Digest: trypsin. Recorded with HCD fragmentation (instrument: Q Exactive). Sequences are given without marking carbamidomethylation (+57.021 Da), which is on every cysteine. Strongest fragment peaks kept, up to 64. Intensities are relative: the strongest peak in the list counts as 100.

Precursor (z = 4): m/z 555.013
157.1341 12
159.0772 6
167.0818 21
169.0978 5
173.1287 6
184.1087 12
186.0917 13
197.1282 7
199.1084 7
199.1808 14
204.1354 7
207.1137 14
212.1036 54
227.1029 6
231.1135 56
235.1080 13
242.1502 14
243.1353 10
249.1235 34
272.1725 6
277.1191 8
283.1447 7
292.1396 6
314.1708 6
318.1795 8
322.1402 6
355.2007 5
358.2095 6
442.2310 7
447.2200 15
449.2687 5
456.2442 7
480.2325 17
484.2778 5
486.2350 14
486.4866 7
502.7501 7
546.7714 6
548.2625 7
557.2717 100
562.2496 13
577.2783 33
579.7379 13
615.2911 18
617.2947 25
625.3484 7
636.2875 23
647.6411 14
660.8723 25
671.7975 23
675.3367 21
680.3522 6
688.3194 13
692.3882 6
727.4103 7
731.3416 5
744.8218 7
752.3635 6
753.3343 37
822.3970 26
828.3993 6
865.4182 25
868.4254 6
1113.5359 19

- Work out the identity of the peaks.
  557.2717	y10++
212.1036	internal PN
249.1235	a2
577.2783	y15+++
822.3970	y7
865.4182	y15++
617.2947	internal PEKFD
675.3367	y6
1113.5359	y10
615.2911	y16+++
480.2325	y8++
447.2200	y4
647.6411	y17+++
486.2350	b8-H2O++
688.3194	y12++
562.2496	y5
184.1087	internal PN-CO
277.1191	b2
318.1795	y3
548.2625	y10-H2O++
199.1084	internal PE-CO
204.1354	y2
227.1029	internal PE
828.3993	b14++
752.3635	y13++
292.1396	internal PGH
355.2007	internal PEK

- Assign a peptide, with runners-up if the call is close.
  1. EFPNPEKFDPGHFLDENGK: confident, 99%

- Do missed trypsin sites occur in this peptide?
  Count: 1. Location: after K7.

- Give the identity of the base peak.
  The annotation at m/z 557.2717 is y10++, which stands for the last 10 residues (PGHFLDENGK), charge 2+.

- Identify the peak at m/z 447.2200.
  m/z 447.2200, ion y4, the last 4 residues (ENGK), charge 1+.